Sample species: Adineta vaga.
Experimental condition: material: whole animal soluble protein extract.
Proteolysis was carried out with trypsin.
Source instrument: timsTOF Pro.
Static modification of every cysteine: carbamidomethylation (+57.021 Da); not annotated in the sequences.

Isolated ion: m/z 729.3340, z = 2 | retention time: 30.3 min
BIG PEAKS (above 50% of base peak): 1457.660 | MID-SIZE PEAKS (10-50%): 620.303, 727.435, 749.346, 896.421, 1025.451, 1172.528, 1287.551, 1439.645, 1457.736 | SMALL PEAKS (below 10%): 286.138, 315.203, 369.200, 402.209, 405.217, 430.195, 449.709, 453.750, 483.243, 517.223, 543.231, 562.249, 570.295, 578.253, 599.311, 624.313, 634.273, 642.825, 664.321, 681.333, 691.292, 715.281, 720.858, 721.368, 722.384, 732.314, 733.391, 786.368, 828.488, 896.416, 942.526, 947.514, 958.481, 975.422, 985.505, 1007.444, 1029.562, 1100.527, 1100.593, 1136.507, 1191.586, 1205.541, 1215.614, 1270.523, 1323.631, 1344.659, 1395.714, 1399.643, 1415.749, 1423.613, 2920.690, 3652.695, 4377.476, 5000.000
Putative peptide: GIDFEFEHNGHR (0.99)
Elemental formula: C64H88N20O20
Share of listed intensity explained: 56%
Bond coverage: 8 of 11
Residues whose order the peaks leave open: G1-I2, G10-R12
Fragment matches:
ion	m/z
y3+	369.200
y4+	483.243
y5+	620.303
y6+	749.346
y7+	896.416
y8+	1025.451
y9+	1172.528
y10+	1287.551
b3+	286.138
b5+	562.249
b8+	975.422
y6-NH3+	732.314
y8-H2O+	1007.444
y9-NH3++	578.253
y10-NH3+	1270.523
precursor+	1457.660